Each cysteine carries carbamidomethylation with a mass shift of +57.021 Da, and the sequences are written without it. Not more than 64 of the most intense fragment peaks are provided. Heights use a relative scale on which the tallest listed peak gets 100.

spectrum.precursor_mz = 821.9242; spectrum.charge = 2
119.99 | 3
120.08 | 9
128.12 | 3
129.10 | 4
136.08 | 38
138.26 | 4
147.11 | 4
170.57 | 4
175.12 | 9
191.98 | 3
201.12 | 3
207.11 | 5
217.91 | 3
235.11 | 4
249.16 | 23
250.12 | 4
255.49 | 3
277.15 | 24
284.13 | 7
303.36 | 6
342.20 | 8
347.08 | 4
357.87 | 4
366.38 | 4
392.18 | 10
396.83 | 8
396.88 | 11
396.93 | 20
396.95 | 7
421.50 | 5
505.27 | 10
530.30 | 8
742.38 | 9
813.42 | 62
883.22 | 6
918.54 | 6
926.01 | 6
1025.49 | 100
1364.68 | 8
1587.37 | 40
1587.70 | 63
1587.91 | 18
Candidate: YLLDLPDAPDINQR [very high, 99%]
Formula: C73H115N19O24; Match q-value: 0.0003; Residues the ladder does not order: Y1-L2, L3-D4, P6-D7, P9-D10, I11-Q13
Fragment ions:
119.99 | 3 "?"
120.08 | 9 "?"
128.12 | 3 "?"
129.10 | 4 "?"
136.08 | 38 "immonium Y"
138.26 | 4 "?"
147.11 | 4 "?"
170.57 | 4 "?"
175.12 | 9 "y1"
191.98 | 3 "?"
201.12 | 3 "?"
207.11 | 5 "?"
217.91 | 3 "?"
235.11 | 4 "?"
249.16 | 23 "a2"
250.12 | 4 "?"
255.49 | 3 "?"
277.15 | 24 "b2"
284.13 | 7 "internal-PDA"
303.36 | 6 "?"
342.20 | 8 "internal-LLD"
347.08 | 4 "?"
357.87 | 4 "?"
366.38 | 4 "?"
392.18 | 10 "?"
396.83 | 8 "?"
396.88 | 11 "?"
396.93 | 20 "?"
396.95 | 7 "?"
421.50 | 5 "?"
505.27 | 10 "b4"
530.30 | 8 "y4"
742.38 | 9 "y6"
813.42 | 62 "y7"
883.22 | 6 "?"
918.54 | 6 "?"
926.01 | 6 "?"
1025.49 | 100 "y9"
1364.68 | 8 "?"
1587.37 | 40 "?"
1587.70 | 63 "?"
1587.91 | 18 "?"

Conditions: The sample material stems from Schistosoma mansoni. The sample: material: esophageal fragment of adult worm; time: adult, 45 days after mouse infection. The proteins were cleaved with trypsin. Data were collected on Q Exactive HF.